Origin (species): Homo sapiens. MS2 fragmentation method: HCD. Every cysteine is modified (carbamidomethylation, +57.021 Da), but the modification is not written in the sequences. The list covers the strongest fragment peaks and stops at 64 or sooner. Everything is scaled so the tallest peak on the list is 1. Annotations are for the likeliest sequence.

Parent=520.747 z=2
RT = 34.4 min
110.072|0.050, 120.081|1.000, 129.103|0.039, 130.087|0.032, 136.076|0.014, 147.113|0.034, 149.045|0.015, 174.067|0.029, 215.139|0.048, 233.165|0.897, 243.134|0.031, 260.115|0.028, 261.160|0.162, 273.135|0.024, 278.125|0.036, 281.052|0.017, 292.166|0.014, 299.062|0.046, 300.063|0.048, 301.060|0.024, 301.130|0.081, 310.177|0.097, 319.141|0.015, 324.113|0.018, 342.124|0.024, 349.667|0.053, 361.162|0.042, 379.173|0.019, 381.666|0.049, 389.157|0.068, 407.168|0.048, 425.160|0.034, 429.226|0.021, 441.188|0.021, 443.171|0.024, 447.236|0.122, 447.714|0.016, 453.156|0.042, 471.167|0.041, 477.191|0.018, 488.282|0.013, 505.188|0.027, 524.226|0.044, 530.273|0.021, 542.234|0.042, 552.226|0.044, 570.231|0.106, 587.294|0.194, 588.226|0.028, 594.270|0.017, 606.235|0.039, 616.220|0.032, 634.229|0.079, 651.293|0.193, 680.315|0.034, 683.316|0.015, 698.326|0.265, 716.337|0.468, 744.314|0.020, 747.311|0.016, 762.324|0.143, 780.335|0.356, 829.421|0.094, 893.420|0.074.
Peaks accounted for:
  147.113 y1 +K
  310.177 y2 +Y
  447.236 y3 +H
  651.293 y5 +GM[Oxidation]
  780.335 y6 +E
  893.420 y7 +L
  261.160 b2 +FL
  129.103 y1-H2O
  130.087 y1-NH3
  292.166 y2-H2O
  429.226 y3-H2O
  530.273 y4-CH4SO
  587.294 y5-CH4SO
  716.337 y6-CH4SO
  762.324 y6-H2O
  381.666 y6-H2O²⁺
  829.421 y7-CH4SO
  233.165 a2
  215.139 int. LE-CO
  243.134 int. LE
  273.135 int. HY-CO
  301.130 int. HY
  342.124 int. GM[Oxidation]H
  471.167 int. EGM[Oxidation]H
  505.188 int. GM[Oxidation]HY
  110.072 imm(H)
  120.081 imm(F)
  136.076 imm(Y)
First choice: FLEGM[Oxidation]HYK [0.99]
Modifications: oxidation on M5
Explained intensity: 75%
Backbone bonds with an ion: 6 of 7
Source protein: Rab5 GDP/GTP exchange factor (RABGEF1, Q9UJ41)
Location: 163-170
Organism: Homo sapiens
Observed mass: 1039.479 Da
Order not shown by the fragments: G4-M5